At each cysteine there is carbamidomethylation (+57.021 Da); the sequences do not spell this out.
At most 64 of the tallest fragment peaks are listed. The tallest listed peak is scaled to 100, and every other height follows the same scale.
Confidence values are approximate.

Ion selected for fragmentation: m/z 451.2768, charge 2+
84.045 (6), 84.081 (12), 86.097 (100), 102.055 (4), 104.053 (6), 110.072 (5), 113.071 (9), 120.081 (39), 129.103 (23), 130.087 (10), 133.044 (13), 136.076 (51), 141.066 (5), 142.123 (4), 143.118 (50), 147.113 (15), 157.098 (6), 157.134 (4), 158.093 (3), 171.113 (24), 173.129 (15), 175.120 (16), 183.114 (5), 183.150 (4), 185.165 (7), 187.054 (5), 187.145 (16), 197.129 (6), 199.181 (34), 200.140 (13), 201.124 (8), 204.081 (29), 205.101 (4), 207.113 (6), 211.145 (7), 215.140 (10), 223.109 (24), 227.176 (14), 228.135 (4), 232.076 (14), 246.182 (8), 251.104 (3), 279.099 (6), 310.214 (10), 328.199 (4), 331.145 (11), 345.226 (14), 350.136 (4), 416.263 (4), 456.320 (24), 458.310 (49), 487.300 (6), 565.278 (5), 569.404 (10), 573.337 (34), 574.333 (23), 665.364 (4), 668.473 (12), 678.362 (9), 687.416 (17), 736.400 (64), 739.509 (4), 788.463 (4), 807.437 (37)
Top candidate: LTISAAGLR (0.99)
Modifications: none | Elemental formula: C39H72N12O12 | Mass error: -0.2 ppm | Intensity explained: 23% | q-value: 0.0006 | Observed mass: 900.539 Da | Order taken from the database: G7-L8
Annotation:
86.097	immonium L/I
158.093	y1-NH3
175.120	y1
187.145	a2
197.129	b2-H2O
215.140	b2
310.214	b3-H2O
328.199	y3-NH3
345.226	y3
416.263	y4
487.300	y5
574.333	y6
687.416	y7
788.463	y8
Looks chimeric with: CAVLPLVK/2 at m/z 450.27, with y1 147.113, b2 232.076, y2 246.182, b3 331.145, y4 456.320, y5 569.404, y6 668.473, y7 739.509

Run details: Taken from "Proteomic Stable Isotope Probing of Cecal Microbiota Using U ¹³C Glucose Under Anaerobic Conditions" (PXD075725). Recorded for this sample: organism: mouse cecal microbiota; treatment: 100% U-13C glucose labelling; medium: deoxygenated M9 medium with 0.3 g/L sodium thioglycolate; setting: anaerobic incubation. Digestion of the proteins employed trypsin. Which instrument and fragmentation? Orbitrap Fusion Lumos and HCD.